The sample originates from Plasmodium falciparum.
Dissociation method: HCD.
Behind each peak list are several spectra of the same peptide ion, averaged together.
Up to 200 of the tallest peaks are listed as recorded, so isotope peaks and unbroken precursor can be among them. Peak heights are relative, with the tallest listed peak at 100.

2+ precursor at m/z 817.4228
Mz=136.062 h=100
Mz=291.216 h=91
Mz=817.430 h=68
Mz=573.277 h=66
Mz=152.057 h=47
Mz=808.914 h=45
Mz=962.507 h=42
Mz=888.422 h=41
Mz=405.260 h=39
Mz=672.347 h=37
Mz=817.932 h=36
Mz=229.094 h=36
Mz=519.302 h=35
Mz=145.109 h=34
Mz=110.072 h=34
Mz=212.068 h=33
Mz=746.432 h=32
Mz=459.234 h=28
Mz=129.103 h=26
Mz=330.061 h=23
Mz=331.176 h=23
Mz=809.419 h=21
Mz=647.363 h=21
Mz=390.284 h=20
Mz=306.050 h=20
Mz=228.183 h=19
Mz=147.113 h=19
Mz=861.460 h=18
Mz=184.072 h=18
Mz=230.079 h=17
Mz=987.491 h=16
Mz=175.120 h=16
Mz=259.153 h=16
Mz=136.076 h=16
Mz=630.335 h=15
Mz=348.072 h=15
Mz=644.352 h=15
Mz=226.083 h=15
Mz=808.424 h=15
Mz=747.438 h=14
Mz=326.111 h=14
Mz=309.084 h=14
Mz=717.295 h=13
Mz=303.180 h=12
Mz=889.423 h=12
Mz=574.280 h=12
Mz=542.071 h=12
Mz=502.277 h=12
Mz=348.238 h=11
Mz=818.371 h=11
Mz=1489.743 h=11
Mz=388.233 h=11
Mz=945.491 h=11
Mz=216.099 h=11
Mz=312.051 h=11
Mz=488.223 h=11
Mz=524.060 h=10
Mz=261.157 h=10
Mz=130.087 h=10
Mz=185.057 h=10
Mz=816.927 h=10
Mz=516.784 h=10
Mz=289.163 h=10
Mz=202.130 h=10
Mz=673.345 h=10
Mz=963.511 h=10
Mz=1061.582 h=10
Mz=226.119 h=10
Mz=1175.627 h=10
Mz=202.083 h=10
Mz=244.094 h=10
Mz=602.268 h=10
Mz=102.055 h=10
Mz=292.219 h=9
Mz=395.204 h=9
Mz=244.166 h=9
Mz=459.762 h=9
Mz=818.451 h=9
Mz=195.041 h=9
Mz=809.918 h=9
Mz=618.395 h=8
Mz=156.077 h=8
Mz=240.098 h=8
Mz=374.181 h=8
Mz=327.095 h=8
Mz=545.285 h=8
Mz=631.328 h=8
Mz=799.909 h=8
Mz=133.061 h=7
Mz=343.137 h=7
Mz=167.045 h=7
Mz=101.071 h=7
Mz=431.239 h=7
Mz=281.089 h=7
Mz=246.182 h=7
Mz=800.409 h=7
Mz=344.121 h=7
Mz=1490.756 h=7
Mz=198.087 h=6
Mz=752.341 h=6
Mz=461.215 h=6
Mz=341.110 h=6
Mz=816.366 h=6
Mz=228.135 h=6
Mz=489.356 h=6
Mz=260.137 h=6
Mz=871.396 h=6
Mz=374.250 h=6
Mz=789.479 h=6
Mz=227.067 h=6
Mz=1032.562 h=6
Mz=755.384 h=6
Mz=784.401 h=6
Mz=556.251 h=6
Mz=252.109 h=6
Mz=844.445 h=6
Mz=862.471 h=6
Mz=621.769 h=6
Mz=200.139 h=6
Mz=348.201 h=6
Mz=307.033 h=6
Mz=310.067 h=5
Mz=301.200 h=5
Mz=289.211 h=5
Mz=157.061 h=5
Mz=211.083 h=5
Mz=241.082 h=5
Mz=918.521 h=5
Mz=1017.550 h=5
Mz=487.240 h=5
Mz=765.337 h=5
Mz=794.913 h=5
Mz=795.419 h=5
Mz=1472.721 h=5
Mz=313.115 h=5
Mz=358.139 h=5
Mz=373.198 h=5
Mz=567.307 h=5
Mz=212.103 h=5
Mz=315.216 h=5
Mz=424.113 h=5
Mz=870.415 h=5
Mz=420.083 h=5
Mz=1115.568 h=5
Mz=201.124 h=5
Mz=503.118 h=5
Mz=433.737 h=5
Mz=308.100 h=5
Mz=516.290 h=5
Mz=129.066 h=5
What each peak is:
y1 +K[+144.1021]	291.216
y2 +N	405.260
y3 +N	519.302
y4 +Q	647.363
y5 +V	746.432
y6 +D	861.460
y7 +T	962.507
y8 +V	1061.582
y9 +N	1175.627
b1 +[+144.1021]-G	202.130
b2 +E	331.176
b3 +Q	459.234
b4 +N	573.277
b5 +V	672.347
b7 +TD	888.422
b8 +V	987.491
y2-NH3	388.233
y3-NH3	502.277
y4-NH3	630.335
b4-NH3	556.251
b6-H2O	755.384
b7-H2O	870.415
b7-NH3	871.396
a2	303.180
a4	545.285
a5	644.352
parent-H2O(2+)	808.424
parent-NH3(2+)	808.914
parent(2+)	817.430
internal VQ-CO	200.139
internal VT	201.124
internal VQ	228.135
internal NN	229.094
Imm-Q	101.071
Imm-E	102.055
whole tag	145.109
y1 isotope	292.219
b4 isotope	574.280
b5 isotope	673.345
y5 isotope	747.438
parent-NH3(2+) isotope	809.419
parent-NH3(2+) 2nd isotope	809.918
parent(2+) isotope	817.932
y6 isotope	862.471
b7 isotope	889.423
y7 isotope	963.511
First choice: [+144.1021]-GEQNVTDVQNNK[+144.1021] (confidence 99%)
Elemental formula: C61[13C]6H112N20[15N]2O25
Backbone bonds with an ion: 11 of 11
Order not fixed by the main ion series: none